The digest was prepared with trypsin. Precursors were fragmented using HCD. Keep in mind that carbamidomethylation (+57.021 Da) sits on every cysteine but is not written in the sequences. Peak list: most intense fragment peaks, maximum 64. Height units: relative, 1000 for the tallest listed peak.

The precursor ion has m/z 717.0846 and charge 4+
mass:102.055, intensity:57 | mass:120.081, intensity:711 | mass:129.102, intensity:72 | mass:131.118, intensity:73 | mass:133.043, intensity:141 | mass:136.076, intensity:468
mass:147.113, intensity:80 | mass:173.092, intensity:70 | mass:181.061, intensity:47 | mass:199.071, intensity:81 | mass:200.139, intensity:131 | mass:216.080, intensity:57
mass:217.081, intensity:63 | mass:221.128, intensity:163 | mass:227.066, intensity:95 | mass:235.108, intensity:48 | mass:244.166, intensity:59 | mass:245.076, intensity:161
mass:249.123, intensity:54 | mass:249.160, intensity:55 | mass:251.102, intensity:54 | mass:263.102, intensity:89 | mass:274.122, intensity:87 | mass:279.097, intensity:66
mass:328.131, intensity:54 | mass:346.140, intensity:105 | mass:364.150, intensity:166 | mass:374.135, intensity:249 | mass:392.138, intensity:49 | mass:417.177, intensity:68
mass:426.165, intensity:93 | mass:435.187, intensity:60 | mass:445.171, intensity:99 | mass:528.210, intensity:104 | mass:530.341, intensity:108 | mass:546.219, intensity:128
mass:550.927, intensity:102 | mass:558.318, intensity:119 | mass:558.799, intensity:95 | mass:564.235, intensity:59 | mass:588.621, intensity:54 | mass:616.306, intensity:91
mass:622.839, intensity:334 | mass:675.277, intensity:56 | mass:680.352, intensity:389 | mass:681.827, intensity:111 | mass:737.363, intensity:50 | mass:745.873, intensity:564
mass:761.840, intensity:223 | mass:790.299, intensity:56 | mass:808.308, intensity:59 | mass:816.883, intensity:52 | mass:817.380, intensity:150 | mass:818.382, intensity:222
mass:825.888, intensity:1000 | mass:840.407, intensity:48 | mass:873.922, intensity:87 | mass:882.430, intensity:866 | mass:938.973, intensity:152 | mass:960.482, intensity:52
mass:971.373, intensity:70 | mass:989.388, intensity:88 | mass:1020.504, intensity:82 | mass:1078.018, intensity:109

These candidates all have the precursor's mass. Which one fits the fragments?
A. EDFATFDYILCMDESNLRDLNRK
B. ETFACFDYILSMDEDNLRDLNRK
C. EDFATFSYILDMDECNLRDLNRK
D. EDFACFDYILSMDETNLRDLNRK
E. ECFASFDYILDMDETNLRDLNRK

A, sequence EDFATFDYILCMDESNLRDLNRK. Matched fragment ions of the b and y series: 16 for A, 2 for B, 6 for C, 4 for D and 2 for E.

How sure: near certain
Marked peaks: y13^2+ 825.89; y14^2+ 882.43; immonium F 120.08; y12^2+ 745.87; immonium Y 136.08; y11^2+ 680.35; y10^2+ 622.84; b3-H2O 374.14; a3 364.15; int(TF-CO) 221.13; b2 245.08; y15^2+ 938.97; y13-NH3^2+ 817.38; immonium C(cam) 133.04; b5-H2O 546.22; y9^2+ 558.32; y17^2+ 1078.02; y4 530.34; y13^3+ 550.93; b4-H2O 445.17; b2-H2O 227.07; int(FDY) 426.17; int(DF) 263.10; b8 989.39; y14-NH3^2+ 873.92; int(LC) 274.12; y16^2+ 1020.50; y1 147.11; y1-H2O 129.10; int(AT) 173.09; b8-H2O 971.37; int(DY) 279.10; a2 217.08; int(DFAT) 435.19; b5 564.24; b7-H2O 808.31; a1 102.06; int(DY-CO) 251.10; int(TF) 249.12; y14^3+ 588.62; y13-H2O^2+ 816.88; y12-NH3^2+ 737.36; int(DF-CO) 235.11